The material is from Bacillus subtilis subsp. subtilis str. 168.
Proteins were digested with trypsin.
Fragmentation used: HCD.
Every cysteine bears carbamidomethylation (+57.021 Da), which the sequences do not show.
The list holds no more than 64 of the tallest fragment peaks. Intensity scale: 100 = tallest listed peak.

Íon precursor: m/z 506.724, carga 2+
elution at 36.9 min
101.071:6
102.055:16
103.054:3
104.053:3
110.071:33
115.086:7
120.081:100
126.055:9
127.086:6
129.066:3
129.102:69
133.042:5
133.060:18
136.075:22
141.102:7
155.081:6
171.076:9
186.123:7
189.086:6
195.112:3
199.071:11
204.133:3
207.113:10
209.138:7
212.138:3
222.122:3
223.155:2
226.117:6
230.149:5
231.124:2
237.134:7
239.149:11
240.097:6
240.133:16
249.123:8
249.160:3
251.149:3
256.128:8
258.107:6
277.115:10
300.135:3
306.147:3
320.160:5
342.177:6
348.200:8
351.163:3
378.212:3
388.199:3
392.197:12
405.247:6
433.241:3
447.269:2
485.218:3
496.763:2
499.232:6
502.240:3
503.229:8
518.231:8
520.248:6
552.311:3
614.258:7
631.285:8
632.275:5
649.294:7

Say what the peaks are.
| m/z | ion |
|---|---|
| 133.060 | y1 |
| 392.197 | y3 |
| 520.248 | y4 |
| 649.294 | y5 |
| 502.240 | y4-H2O |
| 503.229 | y4-NH3 |
| 631.285 | y5-H2O |
| 632.275 | y5-NH3 |
| 199.071 | b2-H2O |
| 102.055 | a1 |
| 189.086 | a2 |
| 388.199 | internal QKM |
| 101.071 | imm(Q) |
| 104.053 | imm(M) |
| 120.081 | imm(F) |

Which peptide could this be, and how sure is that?
1) ESFEQKMN	98%

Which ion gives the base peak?
The peak at m/z 120.081 comes from imm(F), that is, the immonium ion of phenylalanine.

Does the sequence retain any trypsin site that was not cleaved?
1 skipped, after K6.